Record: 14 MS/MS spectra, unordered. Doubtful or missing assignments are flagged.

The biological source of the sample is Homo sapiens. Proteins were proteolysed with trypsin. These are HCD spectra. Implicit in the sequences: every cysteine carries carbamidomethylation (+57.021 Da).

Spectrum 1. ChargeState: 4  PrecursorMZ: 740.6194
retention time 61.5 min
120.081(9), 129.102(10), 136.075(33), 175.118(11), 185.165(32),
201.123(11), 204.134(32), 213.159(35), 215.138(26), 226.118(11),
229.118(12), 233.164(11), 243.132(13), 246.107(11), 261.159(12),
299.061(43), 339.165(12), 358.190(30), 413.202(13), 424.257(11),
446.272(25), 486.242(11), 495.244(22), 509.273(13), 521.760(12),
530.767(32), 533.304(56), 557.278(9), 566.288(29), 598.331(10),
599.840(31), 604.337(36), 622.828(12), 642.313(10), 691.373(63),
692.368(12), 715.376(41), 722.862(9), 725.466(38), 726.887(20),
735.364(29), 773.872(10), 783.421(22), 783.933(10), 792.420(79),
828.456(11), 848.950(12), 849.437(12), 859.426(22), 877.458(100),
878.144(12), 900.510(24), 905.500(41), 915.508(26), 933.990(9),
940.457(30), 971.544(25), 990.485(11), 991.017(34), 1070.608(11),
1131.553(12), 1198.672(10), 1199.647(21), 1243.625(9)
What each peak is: 136.075 -> Imm-Y, 175.118 -> y_1+, 246.107 -> b_3+, 446.272 -> y_4+, 533.304 -> y_5+, 604.337 -> y_6+, 691.373 -> y_7+, 792.420 -> y_8+, 905.500 -> y_9+, 1131.553 -> b_14+
Candidate: SGTISTSAAAAAAALEASNASSYLTSASSLAR with an M+1 precursor
Match confidence: 85%
Other candidates: SGTISTSAAAAAAALEASN[+0.9840]ASSYLTSASSLAR, 5%
Either deamidation, or the instrument picked a heavier isotope.
Elemental formula: C122H204N36O49

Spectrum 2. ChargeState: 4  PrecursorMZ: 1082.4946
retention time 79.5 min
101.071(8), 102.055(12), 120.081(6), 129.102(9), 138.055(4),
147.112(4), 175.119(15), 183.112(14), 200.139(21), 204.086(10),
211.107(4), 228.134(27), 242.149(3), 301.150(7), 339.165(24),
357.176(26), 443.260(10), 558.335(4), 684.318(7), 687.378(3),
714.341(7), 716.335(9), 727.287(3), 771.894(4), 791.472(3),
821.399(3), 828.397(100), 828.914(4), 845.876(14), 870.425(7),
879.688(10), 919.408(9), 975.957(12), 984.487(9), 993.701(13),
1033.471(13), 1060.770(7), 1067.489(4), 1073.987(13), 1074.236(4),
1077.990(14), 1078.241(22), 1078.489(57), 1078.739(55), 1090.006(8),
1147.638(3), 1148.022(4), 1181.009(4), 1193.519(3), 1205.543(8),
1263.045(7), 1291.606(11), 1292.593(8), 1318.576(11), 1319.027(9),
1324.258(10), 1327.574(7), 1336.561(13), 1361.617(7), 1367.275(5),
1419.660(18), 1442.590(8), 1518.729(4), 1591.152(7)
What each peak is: 101.071 -> a_1+, 102.055 -> Imm-E, 120.081 -> Imm-F, 175.119 -> y_1+, 200.139 -> a_2+, 211.107 -> b_2-NH3+, 228.134 -> b_2+, 339.165 -> b_3-H2O+, 357.176 -> b_3+, 558.335 -> y_5+, 687.378 -> y_6+, 716.335 -> y_12++, 771.894 -> b_15-NH3++, 828.914 -> b_16-H2O++, 845.876 -> y_15++, 919.408 -> y_16++, 975.957 -> y_17++, 1033.471 -> y_18++, 1060.770 -> y_28+++, 1077.990 -> parent-H2O++++, 1078.241 -> parent-NH3++++, 1078.489 -> parent-NH3++++ 13C, 1078.739 -> parent-NH3++++ 13C2, 1090.006 -> y_19++, 1147.638 -> b_11+, 1318.576 -> y_23-NH3++, 1324.258 -> y_36+++, 1367.275 -> y_37+++
Candidate: QVEPPAKKPATPAEDDEDDDIDLFGSDNEEEDKEAAQLR
Match confidence: 90%
Elemental formula: C181H280N48O75

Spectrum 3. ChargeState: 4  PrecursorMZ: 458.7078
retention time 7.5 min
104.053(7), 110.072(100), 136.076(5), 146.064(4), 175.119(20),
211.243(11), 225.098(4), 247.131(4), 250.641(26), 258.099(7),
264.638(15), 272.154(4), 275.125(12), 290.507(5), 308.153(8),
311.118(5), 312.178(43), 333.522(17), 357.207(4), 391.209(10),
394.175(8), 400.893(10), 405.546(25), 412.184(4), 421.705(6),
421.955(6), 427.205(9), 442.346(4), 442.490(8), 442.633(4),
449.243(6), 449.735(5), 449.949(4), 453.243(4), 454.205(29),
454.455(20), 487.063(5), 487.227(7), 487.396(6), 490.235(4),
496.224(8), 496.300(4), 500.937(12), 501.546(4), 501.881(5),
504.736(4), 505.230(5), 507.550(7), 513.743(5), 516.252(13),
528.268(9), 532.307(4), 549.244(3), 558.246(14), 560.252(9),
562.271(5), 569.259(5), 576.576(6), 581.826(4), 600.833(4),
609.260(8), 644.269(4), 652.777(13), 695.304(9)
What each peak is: 104.053 -> Imm-M, 110.072 -> Imm-H, 136.076 -> Imm-Y, 175.119 -> y_1+, 225.098 -> int. SH, 264.638 -> b_4++, 275.125 -> y_6+++, 308.153 -> b_5++, 312.178 -> y_2+, 391.209 -> b_3+, 412.184 -> y_6++, 427.205 -> y_3+, 454.205 -> parent-H2O++++, 454.455 -> parent-NH3++++, 496.224 -> b_9-H2O++, 505.230 -> b_9++, 507.550 -> b_13+++, 528.268 -> b_4+, 558.246 -> y_4+, 560.252 -> b_10-H2O++, 569.259 -> b_10++, 609.260 -> y_10++, 644.269 -> y_11-NH3++, 652.777 -> y_11++, 695.304 -> y_5+
Candidate: RFSHSGSYSQHMN[+0.9840]HR
Match confidence: 99%
Elemental formula: C76H110N28O24S

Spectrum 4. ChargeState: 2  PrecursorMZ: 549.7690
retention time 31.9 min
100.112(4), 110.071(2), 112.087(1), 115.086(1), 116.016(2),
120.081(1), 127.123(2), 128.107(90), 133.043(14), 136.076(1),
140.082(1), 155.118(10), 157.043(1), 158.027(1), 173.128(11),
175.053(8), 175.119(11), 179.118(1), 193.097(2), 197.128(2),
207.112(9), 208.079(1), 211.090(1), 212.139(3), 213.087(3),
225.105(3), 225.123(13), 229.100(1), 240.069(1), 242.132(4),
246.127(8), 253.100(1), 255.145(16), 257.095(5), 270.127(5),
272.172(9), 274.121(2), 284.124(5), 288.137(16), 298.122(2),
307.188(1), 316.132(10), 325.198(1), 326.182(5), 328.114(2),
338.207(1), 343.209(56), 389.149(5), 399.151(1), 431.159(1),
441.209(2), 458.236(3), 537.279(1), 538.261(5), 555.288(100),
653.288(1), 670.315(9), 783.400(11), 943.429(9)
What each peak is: 112.087 -> Imm-R-NH3, 128.107 -> a_1+, 133.043 -> Imm-C(cam), 175.119 -> y_1+, 213.087 -> int. DP, 246.127 -> int. CL-CO, 255.145 -> y_2-NH3+, 272.172 -> y_2+, 274.121 -> int. CL, 284.124 -> int. PDA, 288.137 -> a_2+, 298.122 -> b_2-H2O+, 316.132 -> b_2+, 325.198 -> y_3-H2O+, 326.182 -> y_3-NH3+, 328.114 -> int. DPD, 343.209 -> y_3+, 389.149 -> int. CLD, 399.151 -> int. DPDA, 441.209 -> y_4-NH3+, 458.236 -> y_4+, 537.279 -> y_5-H2O+, 538.261 -> y_5-NH3+, 555.288 -> y_5+, 653.288 -> y_6-NH3+, 670.315 -> y_6+, 783.400 -> y_7+, 943.429 -> y_8+
Candidate: [+42.0106]-ICLDPDAPR
Match confidence: 99%
Elemental formula: C46H75N13O16S

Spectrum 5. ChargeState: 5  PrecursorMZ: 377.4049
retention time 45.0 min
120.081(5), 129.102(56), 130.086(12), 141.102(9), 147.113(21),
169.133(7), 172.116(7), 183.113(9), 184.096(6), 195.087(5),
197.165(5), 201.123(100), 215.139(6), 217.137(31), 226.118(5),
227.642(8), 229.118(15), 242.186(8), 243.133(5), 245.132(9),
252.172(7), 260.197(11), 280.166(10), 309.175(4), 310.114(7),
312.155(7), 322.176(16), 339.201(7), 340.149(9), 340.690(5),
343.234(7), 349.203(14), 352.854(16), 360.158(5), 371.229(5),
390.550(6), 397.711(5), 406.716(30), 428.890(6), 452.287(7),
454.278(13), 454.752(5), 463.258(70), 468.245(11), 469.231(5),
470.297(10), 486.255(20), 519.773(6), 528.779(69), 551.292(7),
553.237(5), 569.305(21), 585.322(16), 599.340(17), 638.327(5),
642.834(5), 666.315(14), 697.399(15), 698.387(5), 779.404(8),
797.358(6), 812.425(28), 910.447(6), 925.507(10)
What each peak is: 129.102 -> y_1-H2O+, 130.086 -> y_1-NH3+, 147.113 -> y_1+, 195.087 -> int. GH, 201.123 -> a_2+, 215.139 -> int. LE-CO, 217.137 -> int. LM-CO, 227.642 -> y_4++, 229.118 -> b_2+, 242.186 -> y_2-H2O+, 243.133 -> int. LE, 245.132 -> int. LM, 260.197 -> y_2+, 309.175 -> y_8+++, 310.114 -> int. DGH, 339.201 -> b_3-H2O+, 340.690 -> y_6-NH3++, 349.203 -> y_6++, 352.854 -> y_9+++, 360.158 -> int. N[+0.9840]LM, 371.229 -> int. KLE, 390.550 -> y_10+++, 397.711 -> y_7-H2O++, 406.716 -> y_7++, 428.890 -> y_11+++, 452.287 -> b_4-H2O+, 454.278 -> y_4+, 463.258 -> y_8++, 470.297 -> b_4+, 486.255 -> int. KLEN[+0.9840], 519.773 -> y_9-H2O++, 528.779 -> y_9++, 551.292 -> y_5-H2O+, 569.305 -> y_5+, 585.322 -> y_10++, 599.340 -> b_5+, 642.834 -> y_11++, 697.399 -> y_6+, 812.425 -> y_7+, 925.507 -> y_8+
Candidate: DLKLEN[+0.9840]LMLDKDGHIK
Match confidence: 50%
Other candidates: DIKLEN[+0.9840]LMLDKDGHIK, 50%
Mass alone cannot separate the I and L versions.

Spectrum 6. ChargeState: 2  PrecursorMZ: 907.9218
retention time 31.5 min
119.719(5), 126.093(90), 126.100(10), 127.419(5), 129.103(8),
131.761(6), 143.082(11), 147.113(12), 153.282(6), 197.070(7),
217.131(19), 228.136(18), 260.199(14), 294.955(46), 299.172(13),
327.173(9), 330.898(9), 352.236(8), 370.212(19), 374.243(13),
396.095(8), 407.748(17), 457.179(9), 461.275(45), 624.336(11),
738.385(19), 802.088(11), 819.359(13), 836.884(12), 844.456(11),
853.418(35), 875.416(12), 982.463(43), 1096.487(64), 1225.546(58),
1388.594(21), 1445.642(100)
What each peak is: 129.103 -> y_1-H2O+, 147.113 -> y_1+, 228.136 -> int. NI, 260.199 -> y_2+, 370.212 -> b_4+, 374.243 -> y_3+, 461.275 -> y_4+, 624.336 -> y_5+, 738.385 -> y_6+, 853.418 -> y_7+, 982.463 -> y_8+, 1096.487 -> y_9+, 1225.546 -> y_10+, 1388.594 -> y_11+, 1445.642 -> y_12+
Candidate: [+42.0106]-AAGKGYENEDNYSNIK
Match confidence: 60%
Other candidates: AAGK[+42.0106]GYENEDNYSNIK, 40%
The site of the modification is ambiguous.

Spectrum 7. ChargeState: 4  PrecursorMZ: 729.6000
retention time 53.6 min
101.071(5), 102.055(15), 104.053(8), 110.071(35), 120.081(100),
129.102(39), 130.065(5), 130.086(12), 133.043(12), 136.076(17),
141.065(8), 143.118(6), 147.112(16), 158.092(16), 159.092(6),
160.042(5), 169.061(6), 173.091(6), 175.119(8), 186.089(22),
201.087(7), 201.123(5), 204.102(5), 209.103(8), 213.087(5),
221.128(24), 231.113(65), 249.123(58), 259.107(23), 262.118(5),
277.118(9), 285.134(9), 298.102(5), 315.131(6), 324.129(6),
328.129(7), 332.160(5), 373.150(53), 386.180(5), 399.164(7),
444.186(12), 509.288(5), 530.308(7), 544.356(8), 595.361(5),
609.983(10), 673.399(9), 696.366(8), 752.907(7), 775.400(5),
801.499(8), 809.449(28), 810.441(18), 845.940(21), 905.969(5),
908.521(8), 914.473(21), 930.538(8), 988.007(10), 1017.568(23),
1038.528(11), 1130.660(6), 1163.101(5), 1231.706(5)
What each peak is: 101.071 -> Imm-Q, 102.055 -> a_1+, 110.071 -> Imm-H, 120.081 -> Imm-F, 129.102 -> y_1-H2O+, 130.086 -> y_1-NH3+, 133.043 -> Imm-C(cam), 147.112 -> y_1+, 158.092 -> int. NA-CO, 173.091 -> int. AE-CO, 186.089 -> int. NA, 201.087 -> int. AE, 201.123 -> int. LS, 209.103 -> int. HA, 249.123 -> a_2+, 259.107 -> b_2-H2O+, 262.118 -> int. FN, 277.118 -> b_2+, 285.134 -> int. FH, 315.131 -> int. NAE, 324.129 -> int. HAD, 373.150 -> b_3-H2O+, 386.180 -> int. TFH, 444.186 -> b_4-H2O+, 509.288 -> y_8++, 544.356 -> y_4+, 609.983 -> y_15+++, 673.399 -> y_5+, 696.366 -> y_11++, 752.907 -> y_12++, 775.400 -> y_19+++, 801.499 -> y_6+, 845.940 -> y_14++, 905.969 -> y_15-NH3++, 914.473 -> y_15++, 930.538 -> y_7+, 988.007 -> y_16++, 1017.568 -> y_8+, 1038.528 -> y_17++, 1130.660 -> y_9+, 1231.706 -> y_10+
Candidate: EFNAETFTFHADICTLSEKERQIK with an M+1 precursor
Match confidence: 80%
Other candidates: EFN[+0.9840]AETFTFHADICTLSEKERQIK, 10%
Either deamidation, or the instrument picked a heavier isotope.

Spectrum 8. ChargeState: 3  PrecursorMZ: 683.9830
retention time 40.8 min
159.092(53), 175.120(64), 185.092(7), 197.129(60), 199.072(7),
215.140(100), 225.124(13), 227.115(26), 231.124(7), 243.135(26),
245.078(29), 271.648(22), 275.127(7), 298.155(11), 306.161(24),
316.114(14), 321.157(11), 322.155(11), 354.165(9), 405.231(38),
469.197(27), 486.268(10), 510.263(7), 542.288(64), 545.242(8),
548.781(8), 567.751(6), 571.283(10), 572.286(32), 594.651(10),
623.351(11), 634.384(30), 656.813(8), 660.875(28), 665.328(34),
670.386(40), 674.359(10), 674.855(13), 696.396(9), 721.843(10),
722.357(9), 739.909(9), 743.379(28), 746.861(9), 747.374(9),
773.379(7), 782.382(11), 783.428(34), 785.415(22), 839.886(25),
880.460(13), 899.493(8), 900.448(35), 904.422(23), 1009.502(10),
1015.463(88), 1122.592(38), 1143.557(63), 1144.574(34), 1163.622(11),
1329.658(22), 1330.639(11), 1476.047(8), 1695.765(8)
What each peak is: 159.092 -> Imm-W, 175.120 -> y_1+, 215.140 -> a_2+, 225.124 -> b_2-H2O+, 243.135 -> b_2+, 245.078 -> int. ED, 271.648 -> y_4++, 306.161 -> y_2+, 316.114 -> int. EDA, 354.165 -> b_3-H2O+, 405.231 -> y_3+, 469.197 -> b_4-H2O+, 542.288 -> y_4+, 545.242 -> int. WKDD, 572.286 -> y_9++, 656.813 -> y_10-NH3++, 665.328 -> y_10++, 670.386 -> y_5+, 746.861 -> y_11++, 773.379 -> y_12-H2O++, 782.382 -> y_12++, 785.415 -> y_6+, 839.886 -> y_13++, 900.448 -> y_7+, 904.422 -> y_14++, 1015.463 -> y_8+, 1143.557 -> y_9+, 1329.658 -> y_10+
Candidate: ELEDAYWKDDDKHVMR
Match confidence: 99%
Elemental formula: C89H132N24O30S

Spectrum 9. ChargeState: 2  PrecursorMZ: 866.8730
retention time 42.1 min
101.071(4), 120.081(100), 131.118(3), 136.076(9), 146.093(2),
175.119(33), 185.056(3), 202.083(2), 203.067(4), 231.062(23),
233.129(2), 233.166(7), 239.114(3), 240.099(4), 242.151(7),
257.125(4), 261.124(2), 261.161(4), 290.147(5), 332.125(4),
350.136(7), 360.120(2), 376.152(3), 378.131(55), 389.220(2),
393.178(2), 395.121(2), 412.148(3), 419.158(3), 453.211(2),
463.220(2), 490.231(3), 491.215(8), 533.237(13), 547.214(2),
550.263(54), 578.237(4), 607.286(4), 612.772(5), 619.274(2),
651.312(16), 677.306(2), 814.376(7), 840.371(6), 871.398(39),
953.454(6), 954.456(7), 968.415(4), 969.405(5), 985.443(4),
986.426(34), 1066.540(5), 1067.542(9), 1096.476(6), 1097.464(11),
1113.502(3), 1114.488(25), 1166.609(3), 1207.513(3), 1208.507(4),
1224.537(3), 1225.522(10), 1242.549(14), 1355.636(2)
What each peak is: 101.071 -> Imm-Q, 120.081 -> Imm-F, 136.076 -> Imm-Y, 175.119 -> y_1+, 203.067 -> a_2+, 231.062 -> b_2+, 233.129 -> int. PY-CO, 233.166 -> int. FL-CO, 242.151 -> int. LQ, 257.125 -> int. QQ, 261.124 -> int. PY, 261.161 -> int. FL, 290.147 -> y_2+, 350.136 -> a_3+, 360.120 -> b_3-H2O+, 376.152 -> int. PYD, 378.131 -> b_3+, 389.220 -> int. FLQ, 453.211 -> y_3+, 463.220 -> a_4+, 491.215 -> b_4+, 533.237 -> y_4-NH3+, 550.263 -> y_4+, 612.772 -> y_10-H2O++, 619.274 -> b_5+, 651.312 -> y_5+, 814.376 -> y_6+, 871.398 -> y_7+, 968.415 -> y_8-H2O+, 969.405 -> y_8-NH3+, 986.426 -> y_8+, 1096.476 -> y_9-H2O+, 1097.464 -> y_9-NH3+, 1114.488 -> y_9+, 1224.537 -> y_10-H2O+, 1225.522 -> y_10-NH3+, 1242.549 -> y_10+, 1355.636 -> y_11+
Candidate: DDFLQQN[+0.9840]GYTPYDR
Match confidence: 99%
Elemental formula: C76H105N19O28

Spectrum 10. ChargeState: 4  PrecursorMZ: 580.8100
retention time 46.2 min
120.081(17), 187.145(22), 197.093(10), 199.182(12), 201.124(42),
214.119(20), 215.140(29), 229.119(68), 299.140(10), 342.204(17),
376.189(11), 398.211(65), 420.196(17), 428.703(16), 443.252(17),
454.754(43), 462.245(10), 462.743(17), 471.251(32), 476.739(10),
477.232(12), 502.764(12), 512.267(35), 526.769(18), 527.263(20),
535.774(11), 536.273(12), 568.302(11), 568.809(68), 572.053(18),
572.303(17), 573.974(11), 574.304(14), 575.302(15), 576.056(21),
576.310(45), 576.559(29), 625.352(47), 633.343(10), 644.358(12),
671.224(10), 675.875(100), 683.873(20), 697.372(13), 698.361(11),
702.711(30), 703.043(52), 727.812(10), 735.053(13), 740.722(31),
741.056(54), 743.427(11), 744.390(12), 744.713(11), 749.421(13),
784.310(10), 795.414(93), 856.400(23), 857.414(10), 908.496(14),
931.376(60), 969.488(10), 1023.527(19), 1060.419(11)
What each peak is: 187.145 -> int. LT-CO, 197.093 -> b_2-NH3+, 201.124 -> int. SL, 214.119 -> b_2+, 215.140 -> int. LT, 229.119 -> int. ID, 342.204 -> int. LID, 376.189 -> b_7-H2O++, 398.211 -> y_7++, 420.196 -> b_8-NH3++, 428.703 -> b_8++, 443.252 -> int. TLID, 454.754 -> y_8++, 476.739 -> b_9-NH3++, 512.267 -> y_9++, 526.769 -> b_10-H2O++, 527.263 -> b_10-NH3++, 535.774 -> b_10++, 536.273 -> b_10++ 13C, 568.809 -> y_10++, 576.056 -> parent-H2O++++, 576.310 -> parent-NH3++++, 576.559 -> parent-NH3++++ 13C, 625.352 -> y_11++, 675.875 -> y_12++, 697.372 -> b_13-H2O++, 698.361 -> y_6+, 702.711 -> y_19+++, 703.043 -> y_19+++ 13C, 740.722 -> y_20+++, 741.056 -> y_20+++ 13C, 795.414 -> y_7+, 856.400 -> b_8+, 908.496 -> y_8+, 969.488 -> b_9+, 1023.527 -> y_9+
Candidate: VNNNRGNSLTLIDLPGHESLR with an M+1 precursor
Match confidence: 90%
Elemental formula: C97H163N33O33

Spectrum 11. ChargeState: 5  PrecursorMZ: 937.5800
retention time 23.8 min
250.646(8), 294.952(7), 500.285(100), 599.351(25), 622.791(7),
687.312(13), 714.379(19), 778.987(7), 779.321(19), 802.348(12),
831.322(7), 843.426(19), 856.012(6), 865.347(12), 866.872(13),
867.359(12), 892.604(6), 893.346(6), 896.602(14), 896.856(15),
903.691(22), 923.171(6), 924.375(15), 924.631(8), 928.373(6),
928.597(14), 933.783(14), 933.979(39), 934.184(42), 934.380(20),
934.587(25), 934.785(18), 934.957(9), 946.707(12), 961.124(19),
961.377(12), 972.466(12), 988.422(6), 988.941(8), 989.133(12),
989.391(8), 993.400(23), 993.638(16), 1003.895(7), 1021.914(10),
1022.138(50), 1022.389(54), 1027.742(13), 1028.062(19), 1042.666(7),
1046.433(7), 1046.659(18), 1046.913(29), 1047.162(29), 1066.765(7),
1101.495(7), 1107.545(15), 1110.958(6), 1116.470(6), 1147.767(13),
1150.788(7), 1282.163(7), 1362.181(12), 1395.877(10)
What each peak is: 250.646 -> y_5++, 500.285 -> y_5+, 599.351 -> y_6+, 622.791 -> b_10++, 687.312 -> b_11++, 714.379 -> y_7+, 778.987 -> b_19+++, 779.321 -> b_19+++ 13C, 802.348 -> b_13++, 843.426 -> y_8+, 866.872 -> b_14++, 924.375 -> b_15++, 933.783 -> parent-H2O^5, 933.979 -> parent-NH3^5, 934.184 -> parent-NH3^5 13C, 934.380 -> parent-NH3^5 13C2, 934.587 -> parent-NH3^5 13C3, 972.466 -> y_9+, 988.422 -> b_16++, 989.391 -> b_24+++, 1027.742 -> b_25+++, 1101.495 -> y_10+, 1116.470 -> b_9+, 1362.181 -> b_33+++
Candidate: RKEEEEAEDKEDDEDKDEDEEDEEDKEEDEEEDVPGQAK with an M+1 precursor
Match confidence: 90%
Elemental formula: C184H280N48O95

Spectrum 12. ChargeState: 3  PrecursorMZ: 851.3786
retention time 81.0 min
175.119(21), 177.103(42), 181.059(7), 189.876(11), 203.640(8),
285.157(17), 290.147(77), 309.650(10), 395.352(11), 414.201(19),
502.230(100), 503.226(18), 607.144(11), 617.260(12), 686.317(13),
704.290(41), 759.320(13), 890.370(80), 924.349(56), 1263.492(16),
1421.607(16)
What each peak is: 175.119 -> y_1+, 285.157 -> b_2+, 290.147 -> y_2+, 414.201 -> b_3+, 502.230 -> y_4+, 617.260 -> y_5+, 704.290 -> y_6+, 890.370 -> y_7+
Candidate: [+43.0058]-LQEVPHEGPMCDLLWSDPDDR
Match confidence: 90%
Elemental formula: C108H162N30O38S2

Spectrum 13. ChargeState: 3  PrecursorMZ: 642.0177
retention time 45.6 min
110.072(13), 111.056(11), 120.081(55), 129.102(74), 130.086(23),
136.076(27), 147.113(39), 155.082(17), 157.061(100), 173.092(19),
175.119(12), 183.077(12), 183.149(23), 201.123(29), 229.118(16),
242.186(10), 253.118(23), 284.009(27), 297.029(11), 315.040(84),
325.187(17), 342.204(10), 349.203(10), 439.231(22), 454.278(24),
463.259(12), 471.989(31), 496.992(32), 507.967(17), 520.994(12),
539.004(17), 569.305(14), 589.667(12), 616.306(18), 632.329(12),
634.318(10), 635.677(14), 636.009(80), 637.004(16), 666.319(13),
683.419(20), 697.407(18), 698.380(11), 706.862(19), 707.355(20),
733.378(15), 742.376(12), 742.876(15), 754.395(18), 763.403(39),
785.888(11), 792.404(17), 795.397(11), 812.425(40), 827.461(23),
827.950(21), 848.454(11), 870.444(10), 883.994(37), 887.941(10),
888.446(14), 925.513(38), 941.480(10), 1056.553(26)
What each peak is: 110.072 -> Imm-H, 129.102 -> y_1-H2O+, 130.086 -> y_1-NH3+, 147.113 -> y_1+, 242.186 -> y_2-H2O+, 253.118 -> b_2-H2O+, 349.203 -> y_6++, 454.278 -> y_4+, 463.259 -> y_8++, 569.305 -> y_5+, 589.667 -> y_15+++, 636.009 -> parent-H2O+++, 697.407 -> y_6+, 706.862 -> y_12++, 754.395 -> y_13-H2O++, 763.403 -> y_13++, 795.397 -> y_7-NH3+, 812.425 -> y_7+, 827.461 -> y_14++, 883.994 -> y_15++, 925.513 -> y_8+, 1056.553 -> y_9+
Candidate: [+42.0106]-DIKLENLMLDKDGHIK
Match confidence: 45%
Other candidates: [+42.0106]-DLKLENLMLDKDGHIK, 45%
Mass alone cannot separate the I and L versions.

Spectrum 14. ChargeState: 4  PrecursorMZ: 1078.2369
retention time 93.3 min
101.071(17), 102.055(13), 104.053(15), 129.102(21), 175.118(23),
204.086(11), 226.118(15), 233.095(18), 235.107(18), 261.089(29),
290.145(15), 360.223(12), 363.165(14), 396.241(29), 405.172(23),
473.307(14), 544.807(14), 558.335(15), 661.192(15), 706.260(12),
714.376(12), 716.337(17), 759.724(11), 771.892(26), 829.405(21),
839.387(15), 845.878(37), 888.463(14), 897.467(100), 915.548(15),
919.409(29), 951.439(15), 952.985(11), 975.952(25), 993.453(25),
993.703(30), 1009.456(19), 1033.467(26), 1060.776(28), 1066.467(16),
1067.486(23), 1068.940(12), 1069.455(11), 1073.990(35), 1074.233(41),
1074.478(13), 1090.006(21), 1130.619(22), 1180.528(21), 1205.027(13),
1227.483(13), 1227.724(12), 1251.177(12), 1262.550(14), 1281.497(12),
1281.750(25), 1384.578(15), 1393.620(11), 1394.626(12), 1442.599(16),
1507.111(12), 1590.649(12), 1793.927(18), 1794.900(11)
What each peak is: 101.071 -> Imm-Q, 102.055 -> Imm-E, 175.118 -> y_1+, 558.335 -> y_5+, 714.376 -> b_14++, 716.337 -> y_12++, 771.892 -> b_15++, 829.405 -> b_16++, 845.878 -> y_15++, 919.409 -> y_16++, 951.439 -> b_18++, 975.952 -> y_17++, 993.453 -> y_36++++, 993.703 -> y_36++++ 13C, 1033.467 -> y_18++, 1060.776 -> y_28+++, 1066.467 -> b_20++, 1073.990 -> parent-NH3++++, 1074.233 -> parent-NH3++++ 13C, 1074.478 -> parent-NH3++++ 13C2, 1090.006 -> y_19++, 1130.619 -> b_11+, 1180.528 -> b_22++, 1205.027 -> y_21++, 1262.550 -> y_22++, 1384.578 -> y_24++, 1590.649 -> y_28++
Candidate: [-17.0265]-QVEPPAKKPATPAEDDEDDDIDLFGSDNEEEDKEAAQLR
Match confidence: 90%
Elemental formula: C181H277N47O75